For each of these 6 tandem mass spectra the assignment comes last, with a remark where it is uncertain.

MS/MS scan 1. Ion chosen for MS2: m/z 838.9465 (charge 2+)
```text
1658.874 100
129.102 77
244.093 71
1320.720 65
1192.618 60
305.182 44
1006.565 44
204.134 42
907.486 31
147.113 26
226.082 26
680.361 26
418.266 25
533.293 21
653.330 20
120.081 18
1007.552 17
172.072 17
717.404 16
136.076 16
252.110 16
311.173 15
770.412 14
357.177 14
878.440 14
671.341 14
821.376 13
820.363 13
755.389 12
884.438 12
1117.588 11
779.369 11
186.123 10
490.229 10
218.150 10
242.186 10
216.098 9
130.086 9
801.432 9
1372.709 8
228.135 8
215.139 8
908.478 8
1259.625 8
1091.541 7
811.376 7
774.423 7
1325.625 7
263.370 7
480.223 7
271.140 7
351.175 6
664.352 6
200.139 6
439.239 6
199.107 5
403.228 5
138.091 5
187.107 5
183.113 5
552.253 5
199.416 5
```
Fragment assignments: 147.113 is y1+, 204.134 is y2+, 305.182 is y3+, 418.266 is y4+, 533.293 is y5+, 680.361 is y6+, 907.486 is y8+, 1006.565 is y9+, 1192.618 is y10+, 1320.720 is y11+, 717.404 is y12++, 774.423 is y13++, 244.093 is b2+, 357.177 is b3+, 671.341 is b5+, 770.412 is b6+, 884.438 is b7+, 1259.625 is b10+, 1372.709 is b11+, 129.102 is y1-H2O+, 130.086 is y1-NH3+, 186.123 is y2-H2O+, 187.107 is y2-NH3+, 226.082 is b2-H2O+, 653.330 is b5-H2O+, 216.098 is a2+, 200.139 is int. NI-CO, 215.139 is int. IT, 228.135 is int. NI, 242.186 is int. IK, 490.229 is int. NIFD, 120.081 is imm(F)
What it could be:
1) ENIKE(+57.02)VNIFDITGK [0.70]
2) other [0.30]

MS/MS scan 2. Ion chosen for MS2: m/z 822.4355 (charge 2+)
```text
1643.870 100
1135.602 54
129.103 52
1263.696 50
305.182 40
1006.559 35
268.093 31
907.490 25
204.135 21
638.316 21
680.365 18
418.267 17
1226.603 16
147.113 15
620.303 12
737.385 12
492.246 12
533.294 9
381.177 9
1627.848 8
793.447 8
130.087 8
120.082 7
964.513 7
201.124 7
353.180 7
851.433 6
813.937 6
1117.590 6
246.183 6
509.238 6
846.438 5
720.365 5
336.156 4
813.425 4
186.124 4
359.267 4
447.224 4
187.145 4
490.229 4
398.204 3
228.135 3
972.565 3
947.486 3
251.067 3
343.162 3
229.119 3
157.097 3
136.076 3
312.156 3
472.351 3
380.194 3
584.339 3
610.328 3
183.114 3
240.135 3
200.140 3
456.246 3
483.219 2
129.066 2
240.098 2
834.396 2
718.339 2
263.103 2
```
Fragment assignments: 147.113 is y1+, 204.135 is y2+, 418.267 is y4+, 229.119 is b2+, 343.162 is b3+, 720.365 is b6+, 834.396 is b7+, 1226.603 is b10+, 129.103 is y1-H2O+, 130.087 is y1-NH3+, 186.124 is y2-H2O+, 793.447 is y7-NH3+, 907.490 is y8-NH3+, 201.124 is a2+, 813.425 is parent-H2O++, 1643.870 is parent+, 136.076 is imm(Y)
What it could be:
1) N(+0.98)LNTYLNYTKTLGK [0.75]
2) NLN(+0.98)TYLNYTKTLGK [0.25]
Taxon: Flavobacterium johnsoniae

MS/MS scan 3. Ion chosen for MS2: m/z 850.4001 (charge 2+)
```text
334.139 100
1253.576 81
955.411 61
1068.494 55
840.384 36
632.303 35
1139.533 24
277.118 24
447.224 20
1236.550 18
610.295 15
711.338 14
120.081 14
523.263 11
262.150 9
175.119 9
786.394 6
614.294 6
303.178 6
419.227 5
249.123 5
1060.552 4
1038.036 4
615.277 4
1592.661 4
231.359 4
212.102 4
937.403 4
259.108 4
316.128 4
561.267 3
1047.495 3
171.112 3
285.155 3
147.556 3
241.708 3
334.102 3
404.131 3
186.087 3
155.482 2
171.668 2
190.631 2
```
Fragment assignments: 175.119 is y1+, 303.178 is y2+, 523.263 is y4+, 610.295 is y5+, 711.338 is y6+, 840.384 is y7+, 955.411 is y8+, 1068.494 is y9+, 1139.533 is y10+, 1253.576 is y11+, 277.118 is b2+, 334.139 is b3+, 447.224 is b4+, 561.267 is b5+, 632.303 is b6+, 937.403 is y8-H2O+, 1236.550 is y11-NH3+, 259.108 is b2-H2O+, 316.128 is b3-H2O+, 614.294 is b6-H2O+, 615.277 is b6-NH3+, 249.123 is a2+, 419.227 is a4+, 171.112 is int. GI, 186.087 is int. NA, 285.155 is int. GIN, 120.081 is imm(F)
What it could be:
1) (+27.99)-TFGINALDETSGYQR [0.80]
2) T(+27.99)FGINALDETSGYQR [0.05]
Taxon: Flavobacterium johnsoniae

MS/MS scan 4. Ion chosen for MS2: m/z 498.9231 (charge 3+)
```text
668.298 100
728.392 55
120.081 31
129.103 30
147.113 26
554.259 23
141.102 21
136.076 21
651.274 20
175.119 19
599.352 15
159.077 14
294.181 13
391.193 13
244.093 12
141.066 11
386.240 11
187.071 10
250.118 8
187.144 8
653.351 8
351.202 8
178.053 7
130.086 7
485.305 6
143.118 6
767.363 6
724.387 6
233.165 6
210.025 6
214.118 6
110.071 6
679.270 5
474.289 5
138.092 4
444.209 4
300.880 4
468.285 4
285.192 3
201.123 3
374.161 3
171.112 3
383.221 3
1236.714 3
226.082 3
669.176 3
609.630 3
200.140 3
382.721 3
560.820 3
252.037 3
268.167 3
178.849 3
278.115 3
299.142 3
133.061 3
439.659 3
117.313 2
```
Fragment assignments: 175.119 is y1+, 391.193 is y3+, 554.259 is y4+, 668.298 is y5+, 767.363 is y6+, 285.192 is b2+, 386.240 is b3+, 485.305 is b4+, 599.352 is b5+, 728.392 is b6+, 374.161 is y3-NH3+, 651.274 is y5-NH3+, 268.167 is b2-NH3+, 468.285 is b4-NH3+, 201.123 is int. VT, 214.118 is int. VN, 226.082 is int. NE-H2O, 244.093 is int. NE, 250.118 is int. NY-CO, 278.115 is int. NY, 444.209 is int. TVNE, 136.076 is imm(Y)
What it could be:
1) (+57.02)-KVTVNEVNYTDR [0.40]
2) K(+57.02)VTVNEVNYTDR [0.15]
3) other [0.45]

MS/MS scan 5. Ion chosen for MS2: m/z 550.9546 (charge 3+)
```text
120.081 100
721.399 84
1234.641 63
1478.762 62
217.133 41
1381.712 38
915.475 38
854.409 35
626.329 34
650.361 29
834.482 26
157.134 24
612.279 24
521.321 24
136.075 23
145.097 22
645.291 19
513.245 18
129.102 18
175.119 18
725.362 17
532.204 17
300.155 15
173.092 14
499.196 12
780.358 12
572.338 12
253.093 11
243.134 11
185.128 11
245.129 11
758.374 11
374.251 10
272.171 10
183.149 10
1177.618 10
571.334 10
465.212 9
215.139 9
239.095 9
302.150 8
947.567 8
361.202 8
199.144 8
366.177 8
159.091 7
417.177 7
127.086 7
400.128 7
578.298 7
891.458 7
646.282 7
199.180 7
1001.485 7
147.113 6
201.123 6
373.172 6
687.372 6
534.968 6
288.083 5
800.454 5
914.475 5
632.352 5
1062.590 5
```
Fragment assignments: 175.119 is y1+, 374.251 is y3+, 521.321 is y4+, 650.361 is y5+, 721.399 is y6+, 361.202 is y6++, 834.482 is y7+, 947.567 is y8+, 1062.590 is y9+, 1177.618 is y10+, 1234.641 is y11+, 1381.712 is y12+, 1478.762 is y13+, 173.092 is b2+, 1001.485 is b10+, 632.352 is y5-H2O+, 145.097 is a2+, 157.134 is int. LA-CO, 185.128 is int. LA, 217.133 is int. PF-CO, 245.129 is int. PF, 288.083 is int. GN(+0.98)D, 302.150 is int. PFG, 417.177 is int. PFGN(+0.98), 532.204 is int. PFGN(+0.98)D, 645.291 is int. PFGN(+0.98)DL, 120.081 is imm(F)
What it could be:
1) ATPFGN(+0.98)DLLAEFAKR [0.98]
Formula: C75H115N19O23 | Intensity explained: 60% | Backbone bonds with an ion: 12 of 14 | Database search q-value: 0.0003

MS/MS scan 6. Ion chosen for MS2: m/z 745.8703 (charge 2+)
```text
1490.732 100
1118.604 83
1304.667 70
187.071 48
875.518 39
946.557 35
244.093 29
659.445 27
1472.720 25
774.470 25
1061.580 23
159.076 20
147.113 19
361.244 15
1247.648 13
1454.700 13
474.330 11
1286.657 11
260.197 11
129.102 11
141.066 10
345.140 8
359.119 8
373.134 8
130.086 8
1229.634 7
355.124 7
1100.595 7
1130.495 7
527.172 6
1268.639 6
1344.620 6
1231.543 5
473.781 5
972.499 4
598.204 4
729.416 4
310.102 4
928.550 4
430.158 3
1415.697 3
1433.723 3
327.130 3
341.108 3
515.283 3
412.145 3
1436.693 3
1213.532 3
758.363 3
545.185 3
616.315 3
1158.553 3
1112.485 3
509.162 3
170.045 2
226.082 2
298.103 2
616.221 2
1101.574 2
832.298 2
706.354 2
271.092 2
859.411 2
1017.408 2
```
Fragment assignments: 147.113 is y1+, 260.197 is y2+, 1247.648 is y11+, 244.093 is b2+, 345.140 is b3+, 1231.543 is b11+, 1344.620 is b12+, 129.102 is y1-H2O+, 130.086 is y1-NH3+, 1229.634 is y11-H2O+, 226.082 is b2-H2O+, 327.130 is b3-H2O+, 1213.532 is b11-H2O+, 1490.732 is parent+
What it could be:
1) ENTSNLSEDQLIK [0.30]
2) other [0.70]

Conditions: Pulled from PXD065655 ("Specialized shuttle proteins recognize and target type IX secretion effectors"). Organism: Flavobacterium johnsoniae. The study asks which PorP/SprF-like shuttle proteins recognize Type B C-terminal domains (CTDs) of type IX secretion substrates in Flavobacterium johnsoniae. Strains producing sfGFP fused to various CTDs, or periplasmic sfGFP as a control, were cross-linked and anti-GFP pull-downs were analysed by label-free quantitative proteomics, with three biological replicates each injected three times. For digestion, trypsin was used. MS instrument: Q Exactive Plus. The software merged each recognised isotope cluster into one peak at charge 1.